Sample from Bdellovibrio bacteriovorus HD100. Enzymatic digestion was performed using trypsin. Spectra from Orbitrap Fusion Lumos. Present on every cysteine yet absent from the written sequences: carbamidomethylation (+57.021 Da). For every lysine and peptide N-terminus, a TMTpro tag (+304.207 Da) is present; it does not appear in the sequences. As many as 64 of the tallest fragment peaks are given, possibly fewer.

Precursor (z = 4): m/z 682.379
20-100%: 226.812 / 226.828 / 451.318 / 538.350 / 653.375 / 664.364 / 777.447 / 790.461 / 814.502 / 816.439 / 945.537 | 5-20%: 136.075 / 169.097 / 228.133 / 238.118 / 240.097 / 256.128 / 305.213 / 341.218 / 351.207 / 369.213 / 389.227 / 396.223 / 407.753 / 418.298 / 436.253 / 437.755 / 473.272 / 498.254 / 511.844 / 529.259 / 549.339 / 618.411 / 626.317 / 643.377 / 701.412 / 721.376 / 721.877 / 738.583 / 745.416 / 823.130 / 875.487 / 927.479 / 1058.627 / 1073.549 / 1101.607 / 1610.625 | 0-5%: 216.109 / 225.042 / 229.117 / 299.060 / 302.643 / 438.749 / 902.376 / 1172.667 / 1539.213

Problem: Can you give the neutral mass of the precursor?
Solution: (m/z − 1.00728) × 4 = 2725.487 Da.

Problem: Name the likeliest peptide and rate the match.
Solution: {"MIDLPALNLPTGLEQYDSK": "high, 99%"}

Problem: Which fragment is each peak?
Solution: 777.45 is b4, 664.36 is b3, 538.35 is y2, 653.38 is y3, 945.54 is b6, 451.32 is y1, 816.44 is y4, 136.08 is immonium Y, 396.22 is internal PALN, 341.22 is internal LNL, 498.25 is internal PTGLE, 436.25 is b1, 721.88 is y10^2 M+1, 721.38 is y10^2, 305.21 is whole tag, 369.21 is internal LPTG, 238.12 is internal PTG-H2O, 169.10 is internal PA, 256.13 is internal PTG, 549.34 is b2, 927.48 is y5-NH3, 228.13 is internal LN, 1058.63 is b7, 1073.55 is y6, 1172.67 is b8, 229.12 is internal ID